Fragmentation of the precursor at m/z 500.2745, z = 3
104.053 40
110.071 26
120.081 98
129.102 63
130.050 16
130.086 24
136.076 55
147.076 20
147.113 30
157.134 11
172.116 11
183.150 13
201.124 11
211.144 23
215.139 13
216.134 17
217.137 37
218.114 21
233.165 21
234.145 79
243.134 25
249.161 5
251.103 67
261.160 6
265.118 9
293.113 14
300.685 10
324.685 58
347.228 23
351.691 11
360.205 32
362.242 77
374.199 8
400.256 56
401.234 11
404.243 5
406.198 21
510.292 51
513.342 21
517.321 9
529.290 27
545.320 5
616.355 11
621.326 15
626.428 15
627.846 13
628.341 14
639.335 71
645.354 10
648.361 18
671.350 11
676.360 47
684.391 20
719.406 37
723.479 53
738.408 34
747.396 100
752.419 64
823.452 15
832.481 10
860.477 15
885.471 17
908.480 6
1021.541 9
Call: MIRQFAIEYISK
Conf.: 99%
Explained intensity: 61% | Bond coverage: 11 of 11 | Protein's organism: Homo sapiens | Neutral mass: 1497.802 Da
Identified fragments:
y1 147.113
y2 234.145
y3 347.228
y4 510.292
y5 639.335
y6 752.419
y7 823.452
y10++ 627.846
y11++ 684.391
b3 401.234
b3++ 201.124
b4 529.290
b5 676.360
b6 747.396
b6++ 374.199
b7 860.477
y1-H2O 129.102
y1-NH3 130.086
y2-H2O 216.134
y5-H2O 621.326
a2 217.137
a5 648.361
a6 719.406
a7 832.481
int IE-CO 215.139
int IE 243.134
int EY-CO 265.118
int EY 293.113
int IEY 406.198
int IRQF 545.320
imm. M 104.053
imm. F 120.081
imm. Y 136.076

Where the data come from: Sample: Homo sapiens. Proteins were subjected to digestion with trypsin. MS/MS fragmentation: HCD.